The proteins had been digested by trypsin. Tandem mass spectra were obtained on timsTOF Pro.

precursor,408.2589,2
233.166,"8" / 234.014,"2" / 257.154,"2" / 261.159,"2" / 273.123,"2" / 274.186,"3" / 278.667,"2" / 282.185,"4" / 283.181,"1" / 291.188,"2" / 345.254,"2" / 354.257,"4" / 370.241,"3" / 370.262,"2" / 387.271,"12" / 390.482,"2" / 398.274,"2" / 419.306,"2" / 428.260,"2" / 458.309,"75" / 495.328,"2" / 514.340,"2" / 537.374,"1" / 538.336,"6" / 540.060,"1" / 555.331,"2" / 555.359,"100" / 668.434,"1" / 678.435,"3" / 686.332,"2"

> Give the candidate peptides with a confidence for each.
FLPAIVR
Probability correct: 0.99

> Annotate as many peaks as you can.
233.166 [a2+], 261.159 [b2+], 274.186 [y2+], 370.241 [y3-NH3+], 387.271 [y3+], 458.309 [y4+], 538.336 [y5-NH3+], 555.359 [y5+]

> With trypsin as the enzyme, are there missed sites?
There are none.

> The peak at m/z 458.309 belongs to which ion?
Identity of m/z 458.309: y4+ - the last 4 residues (AIVR), charge 1+.

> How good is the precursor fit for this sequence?
The calculated m/z comes out at 408.2605, for an error of -4.0 ppm.